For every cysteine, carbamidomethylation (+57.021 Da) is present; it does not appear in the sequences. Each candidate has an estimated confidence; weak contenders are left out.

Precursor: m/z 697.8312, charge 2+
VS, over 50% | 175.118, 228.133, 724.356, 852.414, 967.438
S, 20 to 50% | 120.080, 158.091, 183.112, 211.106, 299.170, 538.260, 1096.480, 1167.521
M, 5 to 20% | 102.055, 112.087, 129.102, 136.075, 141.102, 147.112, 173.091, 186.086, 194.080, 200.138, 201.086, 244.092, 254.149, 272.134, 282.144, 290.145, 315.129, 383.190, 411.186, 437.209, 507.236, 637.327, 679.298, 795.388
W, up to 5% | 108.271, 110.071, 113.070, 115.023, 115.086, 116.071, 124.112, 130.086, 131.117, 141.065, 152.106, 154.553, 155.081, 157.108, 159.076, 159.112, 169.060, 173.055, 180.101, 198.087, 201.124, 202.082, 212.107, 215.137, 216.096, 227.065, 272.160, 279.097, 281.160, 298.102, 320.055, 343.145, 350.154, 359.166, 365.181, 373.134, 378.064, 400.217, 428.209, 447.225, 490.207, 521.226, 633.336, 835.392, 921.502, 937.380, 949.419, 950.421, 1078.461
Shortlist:
* LNAEDGASVTFDR (99%)
Mods: none
Chemical formula: C58H91N17O23
Theoretical neutral mass: 1393.6474 Da
Matched intensity: 83%
Cleavages seen: 11 of 12
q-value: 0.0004
Precursor neutral mass: 1393.648 Da
Assigned peaks:
175.118 → y1
290.145 → y2
437.209 → y3
538.260 → y4
637.327 → y5
724.356 → y6
795.388 → y7
852.414 → y8
967.438 → y9
1096.480 → y10
1167.521 → y11
228.133 → b2
299.170 → b3
428.209 → b4
157.108 → y1-H2O
158.091 → y1-NH3
272.134 → y2-H2O
521.226 → y4-NH3
835.392 → y8-NH3
949.419 → y9-H2O
950.421 → y9-NH3
1078.461 → y10-H2O
211.106 → b2-NH3
281.160 → b3-H2O
282.144 → b3-NH3
411.186 → b4-NH3
200.138 → a2
400.217 → a4
141.065 → AS-H2O internal
159.076 → AS internal
173.055 → DG internal
173.091 → AE-CO internal
183.112 → VT-H2O internal
186.086 → NA internal
198.087 → GAS-H2O internal
201.086 → AE internal
201.124 → VT internal
216.096 → GAS internal
244.092 → DGA internal
315.129 → NAE internal
373.134 → AEDG internal
102.055 → immonium E
112.087 → immonium R-NH3
120.080 → immonium F
212.107 → b2-NH3 iso1

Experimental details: Cleavage enzyme: trypsin. Spectra from Q Exactive. Multiply charged fragments may be listed at their singly charged m/z, since the data were charge-deconvoluted.